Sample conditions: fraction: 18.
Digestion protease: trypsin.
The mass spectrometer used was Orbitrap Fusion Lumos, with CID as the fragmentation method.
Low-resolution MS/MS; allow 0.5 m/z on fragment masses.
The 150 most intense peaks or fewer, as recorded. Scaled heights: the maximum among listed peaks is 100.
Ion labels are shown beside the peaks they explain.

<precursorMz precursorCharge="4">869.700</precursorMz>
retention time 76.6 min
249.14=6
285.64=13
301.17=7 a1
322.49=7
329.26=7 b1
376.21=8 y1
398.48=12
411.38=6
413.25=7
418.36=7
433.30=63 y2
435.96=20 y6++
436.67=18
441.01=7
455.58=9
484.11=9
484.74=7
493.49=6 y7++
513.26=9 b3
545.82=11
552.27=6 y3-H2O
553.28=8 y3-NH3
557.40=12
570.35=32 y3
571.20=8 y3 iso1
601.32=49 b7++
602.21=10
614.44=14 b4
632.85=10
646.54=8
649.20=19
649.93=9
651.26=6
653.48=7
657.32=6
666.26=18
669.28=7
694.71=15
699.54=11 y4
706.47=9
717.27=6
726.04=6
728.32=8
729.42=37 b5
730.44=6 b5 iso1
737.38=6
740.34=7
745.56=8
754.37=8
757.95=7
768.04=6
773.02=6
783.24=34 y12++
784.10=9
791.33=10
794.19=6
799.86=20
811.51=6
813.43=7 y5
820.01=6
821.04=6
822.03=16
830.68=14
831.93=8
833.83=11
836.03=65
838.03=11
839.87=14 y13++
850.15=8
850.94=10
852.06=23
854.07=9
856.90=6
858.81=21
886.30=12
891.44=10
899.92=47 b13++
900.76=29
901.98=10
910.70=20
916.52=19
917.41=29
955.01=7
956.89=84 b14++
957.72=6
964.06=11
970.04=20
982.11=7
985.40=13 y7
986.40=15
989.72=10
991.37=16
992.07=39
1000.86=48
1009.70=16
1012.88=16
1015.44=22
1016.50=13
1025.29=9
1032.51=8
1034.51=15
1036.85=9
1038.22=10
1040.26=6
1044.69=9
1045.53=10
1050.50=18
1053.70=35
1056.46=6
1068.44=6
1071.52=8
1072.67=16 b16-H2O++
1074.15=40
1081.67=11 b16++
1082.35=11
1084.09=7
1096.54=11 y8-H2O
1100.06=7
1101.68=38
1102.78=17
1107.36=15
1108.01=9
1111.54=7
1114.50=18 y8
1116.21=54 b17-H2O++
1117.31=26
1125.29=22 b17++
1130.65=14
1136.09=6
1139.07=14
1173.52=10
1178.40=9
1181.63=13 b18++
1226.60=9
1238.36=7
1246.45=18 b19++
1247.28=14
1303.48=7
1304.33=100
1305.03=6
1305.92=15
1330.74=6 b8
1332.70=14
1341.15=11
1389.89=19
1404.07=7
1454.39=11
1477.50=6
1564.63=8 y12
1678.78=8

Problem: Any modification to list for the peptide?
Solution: Yes; a TMT 6/10/11-plex tag on the N-terminus, a TMT 6/10/11-plex tag on K6 and a TMT 6/10/11-plex tag on K26.

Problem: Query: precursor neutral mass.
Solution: Applying (m/z − 1.00728) × 4 yields 3474.771 Da.

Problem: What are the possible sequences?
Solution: [TMT6plex]-VIATDK[TMT6plex]DEGPNAEISYSIEDGNEHGK[TMT6plex], 99%

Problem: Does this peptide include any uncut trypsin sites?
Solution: missed=1; after K6.